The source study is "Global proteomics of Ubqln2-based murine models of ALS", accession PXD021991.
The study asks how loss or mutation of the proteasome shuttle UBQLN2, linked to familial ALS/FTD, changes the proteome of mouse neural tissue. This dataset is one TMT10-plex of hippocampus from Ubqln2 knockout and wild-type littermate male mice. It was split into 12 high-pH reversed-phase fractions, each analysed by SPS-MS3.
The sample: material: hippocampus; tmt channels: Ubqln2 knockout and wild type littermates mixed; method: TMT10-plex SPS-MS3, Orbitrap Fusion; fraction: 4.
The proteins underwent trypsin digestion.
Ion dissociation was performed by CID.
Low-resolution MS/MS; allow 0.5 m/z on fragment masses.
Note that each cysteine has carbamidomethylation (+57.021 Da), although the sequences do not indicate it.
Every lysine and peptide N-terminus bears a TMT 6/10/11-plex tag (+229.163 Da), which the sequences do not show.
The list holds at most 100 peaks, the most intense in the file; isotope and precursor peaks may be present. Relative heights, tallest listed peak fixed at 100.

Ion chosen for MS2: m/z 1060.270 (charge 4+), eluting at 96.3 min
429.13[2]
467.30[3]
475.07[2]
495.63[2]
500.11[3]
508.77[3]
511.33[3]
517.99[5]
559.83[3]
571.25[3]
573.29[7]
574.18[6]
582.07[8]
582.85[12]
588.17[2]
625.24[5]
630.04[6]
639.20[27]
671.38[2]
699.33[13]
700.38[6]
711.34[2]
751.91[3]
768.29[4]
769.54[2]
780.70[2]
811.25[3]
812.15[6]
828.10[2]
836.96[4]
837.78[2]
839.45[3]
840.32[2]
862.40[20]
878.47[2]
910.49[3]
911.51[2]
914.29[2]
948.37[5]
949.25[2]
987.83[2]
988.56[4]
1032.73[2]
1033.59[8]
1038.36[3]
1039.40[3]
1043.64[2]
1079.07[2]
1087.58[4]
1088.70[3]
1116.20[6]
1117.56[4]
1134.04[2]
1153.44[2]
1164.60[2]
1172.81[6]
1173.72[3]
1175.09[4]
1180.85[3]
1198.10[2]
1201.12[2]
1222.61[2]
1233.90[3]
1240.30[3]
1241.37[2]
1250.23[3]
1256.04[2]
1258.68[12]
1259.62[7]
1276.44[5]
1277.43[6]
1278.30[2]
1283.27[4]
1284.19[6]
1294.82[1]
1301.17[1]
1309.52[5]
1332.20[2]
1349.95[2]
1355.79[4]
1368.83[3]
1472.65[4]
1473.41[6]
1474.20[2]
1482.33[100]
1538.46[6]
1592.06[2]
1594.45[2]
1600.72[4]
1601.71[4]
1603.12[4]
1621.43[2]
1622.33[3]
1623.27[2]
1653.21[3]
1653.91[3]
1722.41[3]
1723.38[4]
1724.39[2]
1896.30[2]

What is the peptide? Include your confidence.
QAAAQPHTEIPEGITAEEAGIGDTPNQEDQAAGHVTQAR
Posterior probability: 0.99
Alternatives: none

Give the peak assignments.
768.29 is y7, 839.45 is y8, 910.49 is y9, 1038.36 is y10, 862.40 is y16++, 1368.83 is y27++, 1653.21 is y32++, 500.11 is b3, 571.25 is b4, 699.33 is b5, 467.30 is b7++, 1276.44 is b10, 639.20 is b10++, 751.91 is b12++, 836.96 is b14++, 1087.58 is b19++, 1116.20 is b20++, 1201.12 is b22++, 1258.68 is b23++, 1600.72 is b29++, 700.38 is b5 M+1, 840.32 is y8 M+1, 911.51 is y9 M+1

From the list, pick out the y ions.
y7, y8, y9, y10, y16, y27 and y32.

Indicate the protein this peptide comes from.
Isoform Tau-A of Microtubule-associated protein tau (Mapt, P10637-2, Mus musculus), residues 77 to 115.